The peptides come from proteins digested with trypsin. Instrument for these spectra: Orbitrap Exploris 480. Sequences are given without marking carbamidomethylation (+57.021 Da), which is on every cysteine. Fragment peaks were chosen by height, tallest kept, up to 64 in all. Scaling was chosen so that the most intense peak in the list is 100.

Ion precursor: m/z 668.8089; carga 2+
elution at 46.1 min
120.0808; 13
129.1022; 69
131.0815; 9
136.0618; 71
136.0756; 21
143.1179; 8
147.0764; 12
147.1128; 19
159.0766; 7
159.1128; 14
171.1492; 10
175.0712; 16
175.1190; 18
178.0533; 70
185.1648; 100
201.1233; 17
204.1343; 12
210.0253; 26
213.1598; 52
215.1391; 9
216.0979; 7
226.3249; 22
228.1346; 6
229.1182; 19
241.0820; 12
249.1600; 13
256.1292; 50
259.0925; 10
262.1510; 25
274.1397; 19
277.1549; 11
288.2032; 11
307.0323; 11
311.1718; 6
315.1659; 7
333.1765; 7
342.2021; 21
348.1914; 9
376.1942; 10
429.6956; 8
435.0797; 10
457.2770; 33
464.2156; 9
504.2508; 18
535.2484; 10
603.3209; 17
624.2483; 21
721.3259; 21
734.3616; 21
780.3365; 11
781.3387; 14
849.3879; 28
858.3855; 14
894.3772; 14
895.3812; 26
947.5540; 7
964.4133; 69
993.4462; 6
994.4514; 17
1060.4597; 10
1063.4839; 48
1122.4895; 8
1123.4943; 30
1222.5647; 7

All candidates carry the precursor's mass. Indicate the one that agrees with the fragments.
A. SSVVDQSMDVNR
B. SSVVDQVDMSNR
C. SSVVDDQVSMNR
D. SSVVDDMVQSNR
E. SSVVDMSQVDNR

It's D: SSVVDDMVQSNR.

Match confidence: 99%
Ions assigned: 964.4133 y8 | 256.1292 b3-H2O | 1063.4839 y9 | 849.3879 y7 | 734.3616 y6 | 274.1397 b3 | 175.1190 y1 | 504.2508 y4 | 603.3209 y5 | 175.0712 b2 | 147.0764 a2 | 376.1942 y3 | 315.1659 internal VQS
Likely also present: IVEVNGVCMEGK, charge 2, m/z 667.83; its peaks: 147.1128 y1 | 204.1343 y2 | 213.1598 b2 | 333.1765 y3 | 342.2021 b3 | 464.2156 y4 | 624.2483 y5 | 780.3365 y7 | 894.3772 y8 | 993.4462 y9 | 1122.4895 y10